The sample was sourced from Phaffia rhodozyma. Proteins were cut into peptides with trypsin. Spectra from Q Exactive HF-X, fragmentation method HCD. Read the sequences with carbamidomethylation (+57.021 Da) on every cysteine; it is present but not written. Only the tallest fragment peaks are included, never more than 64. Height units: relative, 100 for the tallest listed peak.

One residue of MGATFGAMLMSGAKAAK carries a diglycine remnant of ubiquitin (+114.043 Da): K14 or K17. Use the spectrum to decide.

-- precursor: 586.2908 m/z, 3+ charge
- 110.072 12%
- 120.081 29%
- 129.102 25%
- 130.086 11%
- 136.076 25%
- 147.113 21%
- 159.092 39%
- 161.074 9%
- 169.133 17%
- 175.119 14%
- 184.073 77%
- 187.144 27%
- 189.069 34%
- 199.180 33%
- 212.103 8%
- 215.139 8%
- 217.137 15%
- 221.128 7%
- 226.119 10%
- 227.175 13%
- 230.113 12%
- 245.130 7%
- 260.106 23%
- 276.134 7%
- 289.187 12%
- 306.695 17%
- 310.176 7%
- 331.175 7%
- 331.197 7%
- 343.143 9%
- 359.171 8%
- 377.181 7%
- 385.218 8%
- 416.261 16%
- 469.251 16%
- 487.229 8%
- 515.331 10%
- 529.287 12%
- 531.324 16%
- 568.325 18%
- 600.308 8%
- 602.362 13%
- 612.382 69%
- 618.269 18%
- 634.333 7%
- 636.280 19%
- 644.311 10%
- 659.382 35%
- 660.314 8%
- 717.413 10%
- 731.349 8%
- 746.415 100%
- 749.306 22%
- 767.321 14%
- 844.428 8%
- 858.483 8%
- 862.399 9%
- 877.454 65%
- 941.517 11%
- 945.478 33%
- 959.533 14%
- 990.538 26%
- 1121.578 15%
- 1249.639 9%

Placement on K14 fits y1 at 147.113 and y3 at 289.187; placement on K17 does not. Assigned site K14: MGATFGAMLMSGAK[+114.0429]AAK.

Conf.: near certain
Fragment matches:
147.11  y1
289.19  y3
531.32  y4
602.36  y5
659.38  y6
746.42  y7
877.45  y8
990.54  y9
1121.58  y10
1249.64  y12
189.07  b2
260.11  b3
636.28  b7
767.32  b8
129.10  y1-H2O
130.09  y1-NH3
343.14  b4-H2O
618.27  b7-H2O
749.31  b8-H2O
862.40  b9-H2O
161.07  a2
212.10  internal GAT-H2O
217.14  internal ML-CO
230.11  internal GAT
245.13  internal ML
276.13  internal FGA
377.18  internal GATF
385.22  internal AK[+114.0429]A
120.08  immonium F